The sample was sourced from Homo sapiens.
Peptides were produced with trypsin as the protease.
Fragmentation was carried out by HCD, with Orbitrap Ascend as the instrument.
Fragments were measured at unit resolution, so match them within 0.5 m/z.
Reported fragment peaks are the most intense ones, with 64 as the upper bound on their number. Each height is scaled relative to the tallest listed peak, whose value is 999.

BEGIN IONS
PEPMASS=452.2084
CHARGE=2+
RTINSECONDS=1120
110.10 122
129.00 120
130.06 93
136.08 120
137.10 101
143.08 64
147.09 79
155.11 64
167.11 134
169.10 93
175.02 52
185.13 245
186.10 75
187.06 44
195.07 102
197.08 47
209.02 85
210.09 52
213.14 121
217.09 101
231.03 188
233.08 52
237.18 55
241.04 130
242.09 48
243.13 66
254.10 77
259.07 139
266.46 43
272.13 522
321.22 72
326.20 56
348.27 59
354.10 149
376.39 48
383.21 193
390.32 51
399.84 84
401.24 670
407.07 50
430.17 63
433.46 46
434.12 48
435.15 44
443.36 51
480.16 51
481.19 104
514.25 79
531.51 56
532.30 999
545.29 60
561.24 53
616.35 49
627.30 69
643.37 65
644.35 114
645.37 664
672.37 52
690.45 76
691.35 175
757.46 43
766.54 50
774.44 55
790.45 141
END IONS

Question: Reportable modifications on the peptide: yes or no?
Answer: Yes, list a heavy SILAC label on R7.

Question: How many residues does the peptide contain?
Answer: 7 residues long.

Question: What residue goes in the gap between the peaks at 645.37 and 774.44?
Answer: They sit 129.07 apart, and that matches glutamate (E) (residue mass 129.04).

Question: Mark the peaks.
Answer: 185.13 y_1 +R(+10.01), 272.13 y_2 +S, 401.24 y_3 +E, 532.30 y_4 +M, 645.37 y_5 +L, 774.44 y_6 +E, 259.07 b_2 +EE, 167.11 y_1-H2O, 254.10 y_2-H2O, 383.21 y_3-H2O, 514.25 y_4-H2O, 627.30 y_5-H2O, 757.46 y_6-NH3, 241.04 b_2-H2O, 354.10 b_3-H2O, 231.03 a_2, 691.35 a_6

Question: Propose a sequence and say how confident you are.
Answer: EELMESR(+10.01)
Chance of being right: 0.99

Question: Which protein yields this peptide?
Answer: Lamin-B1 (LMNB1, P20700), residues 291 to 297.

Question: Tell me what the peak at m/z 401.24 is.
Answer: The peak at m/z 401.24 comes from y_3, that is, the last 3 residues (ESR), charge 1+.

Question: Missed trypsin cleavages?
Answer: No missed cleavages.